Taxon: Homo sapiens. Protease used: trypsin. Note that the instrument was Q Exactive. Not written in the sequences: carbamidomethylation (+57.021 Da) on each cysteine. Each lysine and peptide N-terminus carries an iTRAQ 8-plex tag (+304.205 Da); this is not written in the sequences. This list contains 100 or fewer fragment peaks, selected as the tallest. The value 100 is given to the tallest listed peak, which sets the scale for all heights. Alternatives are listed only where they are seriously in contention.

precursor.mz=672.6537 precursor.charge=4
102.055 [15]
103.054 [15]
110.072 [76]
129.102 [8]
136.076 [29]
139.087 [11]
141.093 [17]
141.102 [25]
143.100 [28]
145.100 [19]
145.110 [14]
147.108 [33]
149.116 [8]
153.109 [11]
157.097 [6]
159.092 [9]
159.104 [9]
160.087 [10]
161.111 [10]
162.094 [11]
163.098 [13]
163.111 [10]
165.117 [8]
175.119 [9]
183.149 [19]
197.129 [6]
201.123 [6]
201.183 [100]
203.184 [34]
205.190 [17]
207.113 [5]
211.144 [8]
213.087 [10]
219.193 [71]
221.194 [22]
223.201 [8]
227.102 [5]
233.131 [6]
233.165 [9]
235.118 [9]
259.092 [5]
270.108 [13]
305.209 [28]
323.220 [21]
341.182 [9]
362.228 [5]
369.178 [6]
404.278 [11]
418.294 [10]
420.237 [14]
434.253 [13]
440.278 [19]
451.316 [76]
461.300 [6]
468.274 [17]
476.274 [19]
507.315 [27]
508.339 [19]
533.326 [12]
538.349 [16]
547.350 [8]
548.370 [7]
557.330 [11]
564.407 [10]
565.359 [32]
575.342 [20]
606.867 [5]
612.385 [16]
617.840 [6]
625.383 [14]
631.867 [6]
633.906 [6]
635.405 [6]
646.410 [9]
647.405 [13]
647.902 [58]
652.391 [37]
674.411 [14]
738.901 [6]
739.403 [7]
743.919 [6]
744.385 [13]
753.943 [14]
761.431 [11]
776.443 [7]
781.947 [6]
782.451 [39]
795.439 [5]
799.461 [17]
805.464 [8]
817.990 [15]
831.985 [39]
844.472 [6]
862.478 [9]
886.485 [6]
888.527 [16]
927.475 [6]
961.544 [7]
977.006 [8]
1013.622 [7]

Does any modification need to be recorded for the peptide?
No.

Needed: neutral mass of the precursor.
2686.586 Da; that is (m/z − 1.00728) times 4.

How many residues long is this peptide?
It contains 17 residues.

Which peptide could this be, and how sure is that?
EFKPLAPDGVLLFSGGK (99%)

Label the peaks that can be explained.
451.32 y1, 647.90 b6++, 782.45 b9++, 831.99 b10++, 652.39 y4, 565.36 y3, 305.21 cleaved tag, 507.32 b3++, 508.34 y2, 799.46 y5, 612.39 b5++, 888.53 b11++, 102.06 immonium E, 753.94 b8++, 270.11 internal PDG, 434.25 b1, 547.35 y3-H2O, 1013.62 b3, 369.18 internal PDGV